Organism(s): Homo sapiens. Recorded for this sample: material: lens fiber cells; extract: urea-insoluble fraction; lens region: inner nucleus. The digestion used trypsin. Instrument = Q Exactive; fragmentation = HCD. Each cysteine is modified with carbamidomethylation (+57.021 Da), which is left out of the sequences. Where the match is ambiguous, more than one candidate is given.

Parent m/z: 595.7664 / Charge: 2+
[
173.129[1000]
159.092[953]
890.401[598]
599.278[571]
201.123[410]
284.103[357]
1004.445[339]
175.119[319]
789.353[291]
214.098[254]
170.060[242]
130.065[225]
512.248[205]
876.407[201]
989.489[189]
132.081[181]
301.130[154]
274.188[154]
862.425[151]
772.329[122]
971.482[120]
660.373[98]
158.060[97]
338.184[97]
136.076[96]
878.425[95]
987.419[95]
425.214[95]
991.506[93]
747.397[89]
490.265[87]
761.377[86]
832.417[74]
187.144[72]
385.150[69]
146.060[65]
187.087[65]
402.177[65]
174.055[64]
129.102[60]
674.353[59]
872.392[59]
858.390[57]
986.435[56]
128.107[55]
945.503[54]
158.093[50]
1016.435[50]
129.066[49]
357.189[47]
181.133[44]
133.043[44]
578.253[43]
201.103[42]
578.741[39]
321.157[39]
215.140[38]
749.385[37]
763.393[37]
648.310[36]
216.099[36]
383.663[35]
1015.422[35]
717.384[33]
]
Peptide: WNTW[Trp->Kynurenin]SSSYR
Match confidence: 0.90
Chemical formula: C53H71N15O17; Calculated mass: 1189.5152 Da; Precursor error: +2.5 ppm; Bonds covered: 8 of 8; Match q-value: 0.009; Organism: Homo sapiens
Labelled peaks:
175.119 y(1)
338.184 y(2)
425.214 y(3)
512.248 y(4)
599.278 y(5)
789.353 y(6)
890.401 y(7)
1004.445 y(8)
301.130 b(2)
402.177 b(3)
158.093 y(1)-NH3
321.157 y(2)-NH3
772.329 y(6)-NH3
872.392 y(7)-H2O
986.435 y(8)-H2O
987.419 y(8)-NH3
284.103 b(2)-NH3
385.150 b(3)-NH3
216.099 internal NT
136.076 imm. Y
159.092 imm. W